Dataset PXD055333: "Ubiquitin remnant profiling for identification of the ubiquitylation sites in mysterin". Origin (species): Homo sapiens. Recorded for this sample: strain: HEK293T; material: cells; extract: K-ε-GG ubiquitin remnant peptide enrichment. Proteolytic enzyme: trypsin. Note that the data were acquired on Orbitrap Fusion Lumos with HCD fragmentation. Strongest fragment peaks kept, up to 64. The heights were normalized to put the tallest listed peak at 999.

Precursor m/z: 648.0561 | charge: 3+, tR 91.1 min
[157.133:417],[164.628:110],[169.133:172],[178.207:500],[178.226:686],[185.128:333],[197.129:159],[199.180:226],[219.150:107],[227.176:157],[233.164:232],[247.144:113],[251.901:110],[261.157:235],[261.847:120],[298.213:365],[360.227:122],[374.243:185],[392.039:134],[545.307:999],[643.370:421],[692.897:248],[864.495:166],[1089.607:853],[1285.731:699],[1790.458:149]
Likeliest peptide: AIIIFVPVPQLKSFQK[+114.0429]
Match confidence: 80%
Competing matches: AIIIFVPVPQLK[+114.0429]SFQK (prob. 5%)
Protein: Small ribosomal subunit protein eS7 (RPS7, P62081); Taxon: Homo sapiens; Precursor neutral mass: 1941.146 Da
Ions assigned, taking the likeliest candidate:
157.133: a2
169.133: VP-CO internal
185.128: b2
197.129: VP internal
199.180: II-CO internal
219.150: FV-CO internal
227.176: II internal
247.144: FV internal
261.157: y1
298.213: b3
360.227: IFV internal
374.243: IIF internal
545.307: y8^2+
643.370: y10^2+
692.897: y11^2+
864.495: y6
1089.607: y8
1285.731: y10